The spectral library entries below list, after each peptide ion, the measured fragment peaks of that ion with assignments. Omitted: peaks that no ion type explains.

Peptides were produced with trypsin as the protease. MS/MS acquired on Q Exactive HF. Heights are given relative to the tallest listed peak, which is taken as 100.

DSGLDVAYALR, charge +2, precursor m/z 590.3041
(136.08,23) imm Y
(143.12,17) int. GL-CO
(158.09,16) y1-NH3
(171.11,12) int. GL
(175.07,19) a2
(175.12,47) y1
(185.06,29) b2-H2O
(242.08,66) b3-H2O
(260.09,22) b3
(286.14,21) int. GLD
(359.24,13) y3
(404.22,13) y7 2+
(522.30,27) y4
(593.34,72) y5
(692.41,44) y6
(807.43,100) y7
(920.51,14) y8
(977.54,24) y9
ID confidence: 0.99

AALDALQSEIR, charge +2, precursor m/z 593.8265
(115.09,28) a2
(143.08,34) b2
(157.13,15) int. AL-CO
(175.12,24) y1
(185.13,13) int. AL
(201.12,8) int. LD-CO
(229.12,21) int. LD
(256.16,12) b3
(288.20,24) y2
(300.15,35) int. ALD
(371.19,17) b4
(417.24,7) y3
(442.23,12) b5
(504.28,39) y4
(614.33,10) y5-H2O
(615.31,9) y5-NH3
(632.33,68) y5
(745.42,60) y6
(816.45,64) y7
(931.48,100) y8
(1044.56,25) y9
ID confidence: 0.99